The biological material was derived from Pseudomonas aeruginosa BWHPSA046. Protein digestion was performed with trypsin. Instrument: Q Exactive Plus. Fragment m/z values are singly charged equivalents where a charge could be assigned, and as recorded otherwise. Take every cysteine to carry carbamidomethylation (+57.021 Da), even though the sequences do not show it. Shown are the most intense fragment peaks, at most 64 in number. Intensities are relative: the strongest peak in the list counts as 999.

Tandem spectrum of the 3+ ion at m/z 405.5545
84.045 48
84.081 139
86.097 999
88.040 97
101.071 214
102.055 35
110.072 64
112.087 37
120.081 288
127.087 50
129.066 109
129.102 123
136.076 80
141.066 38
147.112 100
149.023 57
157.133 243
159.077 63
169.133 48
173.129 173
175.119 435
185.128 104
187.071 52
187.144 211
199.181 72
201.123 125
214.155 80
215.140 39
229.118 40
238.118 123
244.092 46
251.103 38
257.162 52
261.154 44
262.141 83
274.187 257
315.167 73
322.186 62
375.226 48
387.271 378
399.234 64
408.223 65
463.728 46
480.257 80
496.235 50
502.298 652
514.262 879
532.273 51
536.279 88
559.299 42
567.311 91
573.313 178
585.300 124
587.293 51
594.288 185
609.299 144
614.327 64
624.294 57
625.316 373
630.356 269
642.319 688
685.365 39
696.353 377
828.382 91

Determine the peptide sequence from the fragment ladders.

The precursor's neutral mass is 1213.642 Da, given m/z 405.5545 and charge 3+.

The y ladder begins at 19.018 (water plus a proton) and is read from the C-terminus:
y1 175.119: +156.101 = R
y2 274.187: +99.068 = V
y3 387.271: +113.084 = L/I
y4 502.298: +115.027 = D
y ion 630.356: +128.058 = a gap, perhaps Q, or A + G
Between the last y ion and the whole peptide (MH+): 584.29 = a stretch that the mass alone does not identify

Reading from the N-terminal end, the b series starts at a proton (1.007):
b ion 399.234: +398.227 = a stretch that the mass alone does not identify
b ion 514.262: +115.028 = D
b ion 585.300: +71.038 = A
b ion 642.319: +57.019 = G
b ion 828.382: +186.063 = a gap, perhaps W, or A + D, or E + G
Delta mass, final b ion to full peptide (MH+ minus water): 368.26 = a stretch that the mass alone does not identify

b 642.319 plus y 502.298 differs from the neutral mass plus two protons by 71.04 = A

Combined: [gap 398.227]DAGADLVR. These steps give only the mass of each gap. Read L as L or I.

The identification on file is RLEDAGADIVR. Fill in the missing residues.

398.227: RLE, 398.228 by calculation
The whole peptide comes to 1213.641 Da, against 1213.642 measured.

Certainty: almost certain
Assigned peaks: imm(E-H2O) 84.045; imm(L/I) 86.097; imm(D) 88.040; internal AG-CO 101.071; imm(E) 102.055; imm(R-NH3) 112.087; b2-NH3++ 127.087; internal AG 129.066; internal DA-CO 159.077; y1 175.119; internal DA 187.071; internal DI-CO 201.123; internal DI 229.118; internal DAG 244.092; y2-NH3 257.162; y2 274.187; y3 387.271; b3 399.234; y4 502.298; b4 514.262; b5 585.300; a6 614.327; y6 630.356; b6 642.319; b8 828.382